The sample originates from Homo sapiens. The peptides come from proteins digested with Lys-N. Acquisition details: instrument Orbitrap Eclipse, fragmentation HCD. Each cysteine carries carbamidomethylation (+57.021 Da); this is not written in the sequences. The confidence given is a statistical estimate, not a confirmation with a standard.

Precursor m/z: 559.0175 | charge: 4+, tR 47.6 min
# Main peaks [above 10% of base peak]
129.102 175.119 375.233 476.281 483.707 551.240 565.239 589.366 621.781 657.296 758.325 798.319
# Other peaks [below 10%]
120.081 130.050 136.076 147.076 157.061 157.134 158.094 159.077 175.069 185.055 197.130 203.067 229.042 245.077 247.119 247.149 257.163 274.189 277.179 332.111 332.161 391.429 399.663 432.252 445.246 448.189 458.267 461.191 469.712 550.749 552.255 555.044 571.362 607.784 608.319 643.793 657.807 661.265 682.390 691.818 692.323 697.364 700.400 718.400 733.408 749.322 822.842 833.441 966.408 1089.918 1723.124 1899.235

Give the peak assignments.
y1 at 175.12, y2 at 274.19, y3 at 375.23, y4 at 476.28, y5 at 589.37, y6 at 718.40, y7 at 833.44, b5 at 661.27, b6 at 798.32, b6^2 at 399.66, b7^2 at 448.19, b8 at 966.41, b8^2 at 483.71, b9^2 at 565.24, b10^2 at 621.78, b11^2 at 657.30, b13^2 at 758.33, b14^2 at 822.84, y1-NH3 at 158.09, y2-NH3 at 257.16, y4-H2O at 458.27, y5-H2O at 571.36, y6-H2O at 700.40, b13-H2O^2 at 749.32, internal AS at 159.08, internal SD-CO at 175.07, internal SD-H2O at 185.06, internal SD at 203.07, internal DE at 245.08, internal SDE at 332.11, internal PAY at 332.16, internal PAYL at 445.25, immonium Y at 136.08

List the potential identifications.
KCNEEHPAYLASDEITTVR (0.99)

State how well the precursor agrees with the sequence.
Calculated m/z 559.0193 implies an error of -3.2 ppm.